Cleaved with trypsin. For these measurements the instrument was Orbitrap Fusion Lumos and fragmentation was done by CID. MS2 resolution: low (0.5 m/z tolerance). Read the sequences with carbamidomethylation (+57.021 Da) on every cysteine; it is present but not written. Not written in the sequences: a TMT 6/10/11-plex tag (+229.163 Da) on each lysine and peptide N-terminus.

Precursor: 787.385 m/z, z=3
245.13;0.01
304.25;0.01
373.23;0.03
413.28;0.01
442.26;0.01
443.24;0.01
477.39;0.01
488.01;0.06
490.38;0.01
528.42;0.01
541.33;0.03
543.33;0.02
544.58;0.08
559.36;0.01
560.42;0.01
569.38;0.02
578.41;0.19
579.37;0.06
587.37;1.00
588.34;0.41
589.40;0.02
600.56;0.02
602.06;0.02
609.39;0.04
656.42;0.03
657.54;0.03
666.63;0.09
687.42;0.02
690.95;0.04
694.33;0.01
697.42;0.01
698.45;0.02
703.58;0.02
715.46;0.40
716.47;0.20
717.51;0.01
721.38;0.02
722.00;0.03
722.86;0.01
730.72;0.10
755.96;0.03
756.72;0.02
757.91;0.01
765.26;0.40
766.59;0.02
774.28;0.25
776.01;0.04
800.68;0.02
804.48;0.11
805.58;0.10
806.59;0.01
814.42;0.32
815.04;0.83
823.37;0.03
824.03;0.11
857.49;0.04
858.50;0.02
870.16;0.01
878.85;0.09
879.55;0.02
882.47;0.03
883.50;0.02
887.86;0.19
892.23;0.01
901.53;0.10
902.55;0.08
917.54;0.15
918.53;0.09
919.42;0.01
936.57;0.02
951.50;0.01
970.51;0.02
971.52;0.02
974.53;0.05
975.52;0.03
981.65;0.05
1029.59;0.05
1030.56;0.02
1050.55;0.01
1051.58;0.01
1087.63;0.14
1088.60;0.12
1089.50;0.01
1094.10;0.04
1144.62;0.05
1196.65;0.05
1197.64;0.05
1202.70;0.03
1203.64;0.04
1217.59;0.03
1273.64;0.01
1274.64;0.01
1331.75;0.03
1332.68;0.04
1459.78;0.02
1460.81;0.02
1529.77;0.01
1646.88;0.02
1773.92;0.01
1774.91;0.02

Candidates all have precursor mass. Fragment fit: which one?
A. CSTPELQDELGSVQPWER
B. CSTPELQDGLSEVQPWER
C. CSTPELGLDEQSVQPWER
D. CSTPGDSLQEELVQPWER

CSTPELGLDEQSVQPWER, choice C.

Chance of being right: 99%
Assigned peaks: 587.37 is y4, 588.34 is y4 13C, 715.46 is y5, 765.26 is b12-H2O^2+, 814.42 is y6, 774.28 is b12^2+, 716.47 is y5 13C, 887.86 is b14^2+, 578.41 is b3, 917.54 is b6, 1087.63 is b8, 1088.60 is b8 13C, 804.48 is b5, 901.53 is y7, 730.72 is b11^2+, 918.53 is b6 13C, 666.63 is b10^2+, 878.85 is b14-H2O^2+ or b14-NH3^2+, 902.55 is y7 13C, 579.37 is b3 13C, 1029.59 is y8, 974.53 is b7, 975.52 is b7 13C, 1202.70 is b9, 1331.75 is b10, 1030.56 is y8 13C, 698.45 is y5-NH3, 721.38 is b11-H2O^2+, 1460.81 is b11 13C, 1459.78 is b11, 1773.92 is b14, 1273.64 is y10